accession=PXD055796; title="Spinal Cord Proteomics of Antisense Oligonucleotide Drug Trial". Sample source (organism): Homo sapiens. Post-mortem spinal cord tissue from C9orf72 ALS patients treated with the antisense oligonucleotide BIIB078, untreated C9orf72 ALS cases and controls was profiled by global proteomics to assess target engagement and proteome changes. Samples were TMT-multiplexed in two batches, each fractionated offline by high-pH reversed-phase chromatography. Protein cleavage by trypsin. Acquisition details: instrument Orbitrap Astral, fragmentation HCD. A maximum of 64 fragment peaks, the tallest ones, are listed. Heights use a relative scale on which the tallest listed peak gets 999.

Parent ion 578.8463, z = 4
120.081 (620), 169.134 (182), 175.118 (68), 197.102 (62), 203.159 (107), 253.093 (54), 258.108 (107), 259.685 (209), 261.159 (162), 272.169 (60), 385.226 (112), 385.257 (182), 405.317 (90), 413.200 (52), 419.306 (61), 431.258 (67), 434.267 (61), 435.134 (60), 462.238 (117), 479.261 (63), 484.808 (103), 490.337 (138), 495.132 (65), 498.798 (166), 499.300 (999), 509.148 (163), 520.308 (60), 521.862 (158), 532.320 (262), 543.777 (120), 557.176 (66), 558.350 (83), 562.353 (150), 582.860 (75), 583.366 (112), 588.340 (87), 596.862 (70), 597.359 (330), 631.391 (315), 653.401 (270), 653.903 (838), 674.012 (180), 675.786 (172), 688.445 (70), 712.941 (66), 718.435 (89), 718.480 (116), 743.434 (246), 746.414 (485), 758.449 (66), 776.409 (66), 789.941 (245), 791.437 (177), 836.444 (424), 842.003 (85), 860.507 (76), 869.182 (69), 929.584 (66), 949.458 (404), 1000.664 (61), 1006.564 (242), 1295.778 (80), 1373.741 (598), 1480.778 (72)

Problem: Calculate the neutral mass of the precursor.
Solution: Result 2311.356 Da; calc: (m/z − 1.00728) × 4.

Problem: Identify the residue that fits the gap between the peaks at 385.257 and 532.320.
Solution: Taking the difference yields 147.063, in agreement with phenylalanine (F), residue mass 147.068.

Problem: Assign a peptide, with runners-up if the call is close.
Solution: {"[TMTpro]-EMK[TMTpro]PVIFLDVFLPR": "firm, 99%"}

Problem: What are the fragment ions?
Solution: 120.08 is F immonium; 175.12 is y(1); 261.16 is int. IF; 272.17 is y(2); 385.26 is y(3); 499.30 is b(3)++; 532.32 is y(4); 583.37 is y(12)+++; 597.36 is b(5)++; 631.39 is y(5); 653.90 is b(6)++; 718.44 is b(7)-H2O++; 746.41 is y(6); 1006.56 is y(8)

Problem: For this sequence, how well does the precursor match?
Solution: Compared with the calculated m/z (578.8479), the error amounts to -2.7 ppm.

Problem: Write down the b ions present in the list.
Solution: b3, b5 and b6.

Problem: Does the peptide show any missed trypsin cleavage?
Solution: No missed cleavages.